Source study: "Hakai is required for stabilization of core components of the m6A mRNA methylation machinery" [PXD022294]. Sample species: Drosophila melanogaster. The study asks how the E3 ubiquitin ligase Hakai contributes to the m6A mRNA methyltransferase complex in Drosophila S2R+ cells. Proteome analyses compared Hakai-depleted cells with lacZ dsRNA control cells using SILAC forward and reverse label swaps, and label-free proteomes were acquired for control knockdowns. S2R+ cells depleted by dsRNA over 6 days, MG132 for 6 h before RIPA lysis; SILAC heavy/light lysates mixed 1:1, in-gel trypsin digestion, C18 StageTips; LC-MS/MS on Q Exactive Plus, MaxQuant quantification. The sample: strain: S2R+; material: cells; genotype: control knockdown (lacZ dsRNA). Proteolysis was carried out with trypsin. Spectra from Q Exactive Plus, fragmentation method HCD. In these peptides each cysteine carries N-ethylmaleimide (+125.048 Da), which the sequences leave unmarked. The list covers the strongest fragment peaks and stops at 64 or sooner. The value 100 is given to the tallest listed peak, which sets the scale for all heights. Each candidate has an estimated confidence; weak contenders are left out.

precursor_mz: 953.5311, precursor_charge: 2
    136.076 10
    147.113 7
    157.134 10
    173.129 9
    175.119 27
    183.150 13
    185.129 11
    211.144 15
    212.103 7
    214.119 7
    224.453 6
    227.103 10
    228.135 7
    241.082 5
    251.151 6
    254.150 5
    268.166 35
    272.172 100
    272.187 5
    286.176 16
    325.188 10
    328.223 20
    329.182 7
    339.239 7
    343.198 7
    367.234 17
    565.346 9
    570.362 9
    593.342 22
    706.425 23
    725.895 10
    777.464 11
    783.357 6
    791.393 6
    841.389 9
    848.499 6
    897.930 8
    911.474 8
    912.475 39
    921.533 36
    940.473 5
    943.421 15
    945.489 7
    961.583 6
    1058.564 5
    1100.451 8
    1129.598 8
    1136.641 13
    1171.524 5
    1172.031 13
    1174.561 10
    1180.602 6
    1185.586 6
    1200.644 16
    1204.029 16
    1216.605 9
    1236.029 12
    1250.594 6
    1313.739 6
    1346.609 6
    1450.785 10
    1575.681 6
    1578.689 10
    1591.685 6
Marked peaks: 147.113 (y1), 254.150 (b3-H2O), 268.166 (internal LTA-H2O), 286.176 (internal LTA), 325.188 (b4-H2O), 343.198 (b4), 565.346 (a6), 570.362 (y5), 593.342 (b6), 706.425 (b7), 725.895 (y13²⁺), 777.464 (b8), 848.499 (b9), 921.533 (prec-CH4SO²⁺), 945.489 (y8), 961.583 (b10), 1058.564 (y9), 1129.598 (y10), 1136.641 (y11-CH4SO), 1200.644 (y11), 1450.785 (y13)
Candidate sequences:
#1 GLTALHIAALNNM[Oxidation]PNLVK | 99%
PTMs: oxidation on M13
Formula: C84H144N24O24S
Calculated mass: 1905.0506 Da
Error: -1.5 ppm
Matched intensity: 34%
Bond coverage: 9 of 17
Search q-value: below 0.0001
Measured neutral mass: 1905.048 Da
Residues the ladder does not order: G1-A4, N11-M13, P14-V17